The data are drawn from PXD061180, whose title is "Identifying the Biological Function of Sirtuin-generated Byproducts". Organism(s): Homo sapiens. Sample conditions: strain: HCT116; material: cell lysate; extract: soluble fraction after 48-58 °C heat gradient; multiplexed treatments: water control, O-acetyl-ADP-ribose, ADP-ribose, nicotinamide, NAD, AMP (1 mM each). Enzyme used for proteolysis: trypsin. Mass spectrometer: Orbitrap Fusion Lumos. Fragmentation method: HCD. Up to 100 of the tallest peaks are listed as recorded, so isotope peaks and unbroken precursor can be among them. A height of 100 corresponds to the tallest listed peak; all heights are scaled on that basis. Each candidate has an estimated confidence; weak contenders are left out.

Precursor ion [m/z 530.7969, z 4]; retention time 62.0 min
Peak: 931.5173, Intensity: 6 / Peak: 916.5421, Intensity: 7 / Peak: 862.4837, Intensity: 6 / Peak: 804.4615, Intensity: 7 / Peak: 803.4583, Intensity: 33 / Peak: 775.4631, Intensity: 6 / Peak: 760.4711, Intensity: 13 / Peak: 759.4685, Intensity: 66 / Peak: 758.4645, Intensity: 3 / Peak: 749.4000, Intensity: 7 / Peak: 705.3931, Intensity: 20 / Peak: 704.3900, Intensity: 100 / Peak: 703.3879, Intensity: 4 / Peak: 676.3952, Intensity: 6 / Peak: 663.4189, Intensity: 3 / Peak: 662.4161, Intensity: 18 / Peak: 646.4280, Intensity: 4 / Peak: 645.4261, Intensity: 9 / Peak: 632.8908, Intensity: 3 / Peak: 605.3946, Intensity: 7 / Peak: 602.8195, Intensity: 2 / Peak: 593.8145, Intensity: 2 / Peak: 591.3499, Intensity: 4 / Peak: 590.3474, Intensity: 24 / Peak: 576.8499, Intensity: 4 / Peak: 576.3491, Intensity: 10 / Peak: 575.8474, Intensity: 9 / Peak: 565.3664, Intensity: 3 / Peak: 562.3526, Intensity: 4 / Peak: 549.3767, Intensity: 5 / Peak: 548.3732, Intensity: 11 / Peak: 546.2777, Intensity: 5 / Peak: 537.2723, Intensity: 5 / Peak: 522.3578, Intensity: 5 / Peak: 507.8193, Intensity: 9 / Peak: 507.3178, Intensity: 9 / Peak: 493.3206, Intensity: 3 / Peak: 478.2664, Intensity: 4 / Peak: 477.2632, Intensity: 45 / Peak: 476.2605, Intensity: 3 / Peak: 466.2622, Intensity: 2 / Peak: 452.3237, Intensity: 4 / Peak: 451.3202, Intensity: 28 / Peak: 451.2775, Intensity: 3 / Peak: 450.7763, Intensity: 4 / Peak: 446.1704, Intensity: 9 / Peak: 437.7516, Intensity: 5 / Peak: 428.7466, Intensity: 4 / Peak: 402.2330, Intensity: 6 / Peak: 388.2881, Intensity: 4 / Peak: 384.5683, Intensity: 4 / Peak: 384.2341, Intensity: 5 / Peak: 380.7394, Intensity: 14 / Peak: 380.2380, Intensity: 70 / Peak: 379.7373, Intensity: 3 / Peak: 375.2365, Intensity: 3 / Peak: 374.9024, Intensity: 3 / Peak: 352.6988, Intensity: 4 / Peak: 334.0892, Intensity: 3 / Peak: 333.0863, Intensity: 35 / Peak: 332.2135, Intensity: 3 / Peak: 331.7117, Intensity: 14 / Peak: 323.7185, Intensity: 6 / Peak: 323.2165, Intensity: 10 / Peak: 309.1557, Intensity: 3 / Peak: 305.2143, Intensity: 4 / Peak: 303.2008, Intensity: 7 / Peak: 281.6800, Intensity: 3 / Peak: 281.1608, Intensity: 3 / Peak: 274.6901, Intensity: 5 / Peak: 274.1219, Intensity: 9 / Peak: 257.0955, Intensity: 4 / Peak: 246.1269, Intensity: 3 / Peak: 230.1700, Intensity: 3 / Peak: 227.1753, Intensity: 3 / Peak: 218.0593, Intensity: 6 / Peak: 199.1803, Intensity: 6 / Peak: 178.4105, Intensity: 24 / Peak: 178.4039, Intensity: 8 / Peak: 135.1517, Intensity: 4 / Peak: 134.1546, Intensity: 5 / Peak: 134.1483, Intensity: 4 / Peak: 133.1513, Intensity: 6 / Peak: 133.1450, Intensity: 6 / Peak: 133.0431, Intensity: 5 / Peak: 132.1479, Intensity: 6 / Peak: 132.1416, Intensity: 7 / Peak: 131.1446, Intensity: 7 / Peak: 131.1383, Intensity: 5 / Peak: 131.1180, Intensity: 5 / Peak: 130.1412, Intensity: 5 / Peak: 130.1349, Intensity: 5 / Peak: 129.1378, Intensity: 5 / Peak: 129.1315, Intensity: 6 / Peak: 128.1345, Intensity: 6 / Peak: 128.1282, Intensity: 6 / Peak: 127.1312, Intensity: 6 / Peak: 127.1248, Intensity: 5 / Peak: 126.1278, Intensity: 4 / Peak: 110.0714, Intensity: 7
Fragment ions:
126.1278	tag reporter
127.1248	tag reporter
127.1312	tag reporter
128.1282	tag reporter
128.1345	tag reporter
129.1315	tag reporter
129.1378	tag reporter
130.1349	tag reporter
130.1412	tag reporter
131.1383	tag reporter
131.1446	tag reporter
132.1416	tag reporter
132.1479	tag reporter
133.0431	immonium C(cam)
133.1450	tag reporter
133.1513	tag reporter
134.1483	tag reporter
134.1546	tag reporter
135.1517	tag reporter
199.1803	internal LL-CO
218.0593	internal C(cam)G
227.1753	internal LL
246.1269	internal LC(cam)-CO
274.1219	internal LC(cam)
303.2008	y3^2+
305.2143	tag ion
309.1557	internal PGT(-h2o)A
331.7117	y4^2+
332.2135	y4^2+ 13C
333.0863	internal C(cam)GD
334.0892	internal C(cam)GD 13C
380.2380	y5^2+
380.7394	y5^2+ 13C
428.7466	y6-H2O^2+
437.7516	y6^2+
446.1704	internal LC(cam)GD
451.3202	y1
452.3237	y1 13C
466.2622	y7^2+
477.2632	b2
478.2664	b2 13C
522.3578	y2
537.2723	y8-H2O^2+
546.2777	y8^2+
562.3526	a3
590.3474	b3
591.3499	b3 13C
593.8145	y9-H2O^2+
602.8195	y9^2+
605.3946	y3
662.4161	y4
663.4189	y4 13C
676.3952	a4
704.3900	b4
705.3931	b4 13C
759.4685	y5
760.4711	y5 13C
775.4631	a5
803.4583	b5
804.4615	b5 13C
916.5421	b6
931.5173	y7
First choice: (tmtpro)-GDINVLLC(cam)GDPGT(-h2o)AK(tmtpro)
How sure: high, 90%
Chemical formula: C80[13C]14H156N20[15N]4O28S
Precursor error: -0.4 ppm
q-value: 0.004
From protein: DNA replication licensing factor MCM2 (MCM2, P49736)
Location: 515-529
Measured neutral mass: 2119.158 Da